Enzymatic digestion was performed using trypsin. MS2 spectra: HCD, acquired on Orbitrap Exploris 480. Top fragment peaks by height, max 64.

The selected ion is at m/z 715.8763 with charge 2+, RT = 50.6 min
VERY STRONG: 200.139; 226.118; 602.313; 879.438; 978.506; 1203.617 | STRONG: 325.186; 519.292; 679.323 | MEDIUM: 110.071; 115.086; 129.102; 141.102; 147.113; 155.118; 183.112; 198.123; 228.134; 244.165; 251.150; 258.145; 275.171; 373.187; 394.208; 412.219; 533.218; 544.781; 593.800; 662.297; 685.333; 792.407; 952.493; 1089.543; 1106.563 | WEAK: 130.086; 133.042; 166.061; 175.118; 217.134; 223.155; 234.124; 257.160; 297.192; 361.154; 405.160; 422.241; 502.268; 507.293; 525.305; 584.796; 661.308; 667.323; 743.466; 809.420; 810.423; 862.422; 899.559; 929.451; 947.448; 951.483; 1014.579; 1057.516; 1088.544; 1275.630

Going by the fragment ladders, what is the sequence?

Precursor (2+) at m/z 715.8763: neutral mass 1429.738 Da.

Beginning at water plus a proton (19.018), read the y ions from the C-terminus:
y1 147.113: +128.095 = K
y2 275.171: +128.058 = Q
y3 422.241: +147.070 = F
y4 519.292: +97.051 = P
y5 679.323: +160.031 = C(+57.02)
y6 792.407: +113.084 = L/I
y7 879.438: +87.031 = S
y8 978.506: +99.068 = V
y9 1106.563: +128.057 = Q
y10 1203.617: +97.054 = P
Last y ion to whole peptide (MH+): 227.13 = possibly A + R, or L/I + N, or Q + V

The b ions, taken from the N-terminus, build up from a proton (1.007):
b2 228.134: +227.127 = possibly A + R, or L/I + N, or Q + V
b3 325.186: +97.052 = P

Together the steps give {227.127}PQVSLC(cam)PFQK, with each open stretch written as its mass. L stands for leucine or isoleucine, which have the same mass.

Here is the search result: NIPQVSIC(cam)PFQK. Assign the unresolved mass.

The gap of 227.127 is NI, calculated 227.127.
Peptide mass: 1429.739 Da (calculated).

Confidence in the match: 0.99
Labelled peaks: a2 (200.139), int PQ (226.118), y8 (978.506), y7 (879.438), y10^2 (602.313), y10 (1203.617), y4 (519.292), y5 (679.323), b3 (325.186), int PQ-CO (198.123), y9 (1106.563), y10-NH3^2 (593.800), b2 (228.134), y6 (792.407), y9-NH3 (1089.543), y9-H2O^2 (544.781), int PFQ (373.187), int PQVSIC(cam) (685.333), int PQVS (412.219), y1 (147.113), y2 (275.171), y5-NH3 (662.297), y2-NH3 (258.145), y1-H2O (129.102), int C(cam)PFQ (533.218), y2-H2O (257.160), y9-H2O (1088.544), y3 (422.241), y1-NH3 (130.086), y4-NH3 (502.268), int C(cam)PF (405.160), a3 (297.192), int PQVSI (525.305), int SIC(cam) (361.154), imm C(cam) (133.042)